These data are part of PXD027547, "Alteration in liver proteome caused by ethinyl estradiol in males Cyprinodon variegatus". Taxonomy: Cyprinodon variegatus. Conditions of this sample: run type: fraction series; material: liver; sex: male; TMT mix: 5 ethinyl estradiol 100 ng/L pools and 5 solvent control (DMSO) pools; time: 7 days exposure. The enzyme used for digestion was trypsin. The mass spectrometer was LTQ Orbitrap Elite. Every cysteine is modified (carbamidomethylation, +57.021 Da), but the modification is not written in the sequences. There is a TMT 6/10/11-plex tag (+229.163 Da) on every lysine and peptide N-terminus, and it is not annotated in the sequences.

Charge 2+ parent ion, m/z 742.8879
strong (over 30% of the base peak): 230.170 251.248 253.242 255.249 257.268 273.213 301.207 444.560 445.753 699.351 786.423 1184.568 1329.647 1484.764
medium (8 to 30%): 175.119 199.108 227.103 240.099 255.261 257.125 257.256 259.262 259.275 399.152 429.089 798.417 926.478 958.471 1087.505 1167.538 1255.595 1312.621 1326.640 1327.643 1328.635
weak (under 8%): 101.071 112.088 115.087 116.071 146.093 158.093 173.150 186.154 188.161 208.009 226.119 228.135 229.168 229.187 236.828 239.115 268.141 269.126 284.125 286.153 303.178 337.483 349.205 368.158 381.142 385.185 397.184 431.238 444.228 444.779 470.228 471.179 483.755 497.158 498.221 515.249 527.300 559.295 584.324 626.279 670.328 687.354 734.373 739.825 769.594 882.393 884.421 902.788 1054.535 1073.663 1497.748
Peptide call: APEGDVQQQQR
Confidence in the match: 0.99
Formula: C58[13C]4H102N19[15N]O22
Monoisotopic mass: 1483.7582 Da
Precursor error: +2.0 ppm
Backbone bonds with an ion: 10 of 10
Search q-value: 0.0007
Fragment ions:
mz,ion
175.119,y1 +R
303.178,y2 +Q
431.238,y3 +Q
559.295,y4 +Q
687.354,y5 +Q
786.423,y6 +V
958.471,y8 +GD
1087.505,y9 +E
1184.568,y10 +P
301.207,b1 +A
527.300,b3 +PE
584.324,b4 +G
699.351,b5 +D
798.417,b6 +V
926.478,b7 +Q
1054.535,b8 +Q
158.093,y1-NH3
286.153,y2-NH3
670.328,y5-NH3
884.421,y7-NH3
1167.538,y10-NH3
273.213,a1
734.373,precursor-NH3(2+)
1484.764,precursor
284.125,int. PEG
385.185,int. QQQ
399.152,int. PEGD
498.221,int. PEGDV
626.279,int. PEGDVQ
101.071,Imm-Q
112.088,Imm-R-NH3
230.170,intact tag